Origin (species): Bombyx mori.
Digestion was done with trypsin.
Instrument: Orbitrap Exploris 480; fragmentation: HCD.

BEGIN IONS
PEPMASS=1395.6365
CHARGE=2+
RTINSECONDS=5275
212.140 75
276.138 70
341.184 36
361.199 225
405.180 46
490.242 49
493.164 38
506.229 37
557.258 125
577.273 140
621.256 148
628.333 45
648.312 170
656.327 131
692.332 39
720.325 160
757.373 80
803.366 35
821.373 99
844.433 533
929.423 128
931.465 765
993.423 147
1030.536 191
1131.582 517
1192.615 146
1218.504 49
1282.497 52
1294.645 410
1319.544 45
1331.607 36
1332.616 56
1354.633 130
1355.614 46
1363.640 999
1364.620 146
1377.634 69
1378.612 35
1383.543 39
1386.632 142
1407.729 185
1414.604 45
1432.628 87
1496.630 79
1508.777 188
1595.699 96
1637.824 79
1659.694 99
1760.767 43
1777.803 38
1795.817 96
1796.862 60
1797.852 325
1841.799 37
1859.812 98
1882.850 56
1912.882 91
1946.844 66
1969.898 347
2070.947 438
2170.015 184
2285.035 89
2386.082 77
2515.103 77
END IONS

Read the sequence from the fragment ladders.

The precursor at m/z 1395.6365, charge 2+, has a neutral mass of 2789.258 Da.

y ladder, read from the C-terminal end, beginning with water plus a proton (19.018):
y2 361.199: +342.181 = perhaps R + W (order unknown)
y3 490.242: +129.043 = E
y4 577.273: +87.031 = S
y5 648.312: +71.039 = A
y7 844.433: +196.121 = perhaps P + V (order unknown)
y8 931.465: +87.032 = S
y9 1030.536: +99.071 = V
y10 1131.582: +101.046 = T
y11 1294.645: +163.063 = Y
y12 1407.729: +113.084 = L/I
y13 1508.777: +101.048 = T
y14 1637.824: +129.047 = E
y15 1797.852: +160.028 = C(+57.02)
y16 1912.882: +115.030 = D
y17 1969.898: +57.016 = G
y18 2070.947: +101.049 = T
y19 2170.015: +99.068 = V
y20 2285.035: +115.020 = D
y21 2386.082: +101.047 = T
From the last y ion up to MH+: 404.18 = an unassigned stretch

b ions in order from the N-terminus, measured from a proton (1.007):
b2 276.138: +275.131 = perhaps F + Q, or K + M(+15.99) (order unknown)
b3 405.180: +129.042 = E
b4 506.229: +101.049 = T
b5 621.256: +115.027 = D
b6 720.325: +99.069 = V
b7 821.373: +101.048 = T
b9 993.423: +172.050 = perhaps D + G (order unknown)
b11 1282.497: +289.074 = perhaps C(+57.02) + E (order unknown)
b12 1383.543: +101.046 = T
b13 1496.630: +113.087 = L/I
b14 1659.694: +163.064 = Y
b16 1859.812: +200.118 = perhaps L/I + S, or T + V (order unknown)
b17 1946.844: +87.032 = S

From these steps alone: <gap 275.131>ETDVTGDC(+57.02)ETLYTVS<gap 196.121>ASE<gap 342.181>. L is written for L/I.

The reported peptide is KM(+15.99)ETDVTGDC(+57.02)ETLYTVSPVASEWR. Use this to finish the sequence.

KM(+15.99) weighs 275.130, for the gap of 275.131.
PV weighs 196.121, for the gap of 196.121.
WR weighs 342.180, for the gap of 342.181.
The peptide's calculated mass is 2789.252 Da.

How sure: 99%
Peak labels: {"361.199": "y2+", "490.242": "y3+", "577.273": "y4+", "648.312": "y5+", "844.433": "y7+", "931.465": "y8+", "1030.536": "y9+", "1131.582": "y10+", "1294.645": "y11+", "1407.729": "y12+", "1508.777": "y13+", "1637.824": "y14+", "1797.852": "y15+", "1912.882": "y16+", "1969.898": "y17+", "2070.947": "y18+", "2170.015": "y19+", "2285.035": "y20+", "2386.082": "y21+", "276.138": "b2+", "405.180": "b3+", "506.229": "b4+", "621.256": "b5+", "720.325": "b6+", "821.373": "b7+", "993.423": "b9+", "1282.497": "b11+", "1383.543": "b12+", "1496.630": "b13+", "1659.694": "b14+", "1859.812": "b16+", "1946.844": "b17+", "212.140": "b2-CH4SO+", "341.184": "b3-CH4SO+", "557.258": "b5-CH4SO+", "656.327": "b6-CH4SO+", "757.373": "b7-CH4SO+", "803.366": "b7-H2O+", "929.423": "b9-CH4SO+", "1218.504": "b11-CH4SO+", "1319.544": "b12-CH4SO+", "1432.628": "b13-CH4SO+", "1595.699": "b14-CH4SO+", "1795.817": "b16-CH4SO+", "1841.799": "b16-H2O+", "1882.850": "b17-CH4SO+", "692.332": "a6+", "1363.640": "precursor-CH4SO++", "1386.632": "precursor-H2O++", "493.164": "internal M(+15.99)ETD"}